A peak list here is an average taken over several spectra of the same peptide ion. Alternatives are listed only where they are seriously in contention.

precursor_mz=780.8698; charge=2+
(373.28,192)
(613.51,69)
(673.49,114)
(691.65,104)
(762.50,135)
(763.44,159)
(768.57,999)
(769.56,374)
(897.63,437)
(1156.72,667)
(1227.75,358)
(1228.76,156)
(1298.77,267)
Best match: DM(ox)AAGSDEPGLPTRK
ID confidence: 0.90
Could also be: none close
PTMs: oxidation on M2
Calculated monoisotopic mass: 1559.7250 Da
Share of listed intensity explained: 81%
Cleavages seen: 5 of 14
Order not shown by the fragments: D1-M2, G5-D7, P9-K15
Peak annotations: 768.57: y7 | 769.56: y7+i | 897.63: y8 | 1156.72: y11 | 1227.75: y12 | 1228.76: y12+i | 1298.77: y13

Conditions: The sample analysed here came from Zea mays. Fragmentation = HCD. Fragment tolerance: 0.5 m/z.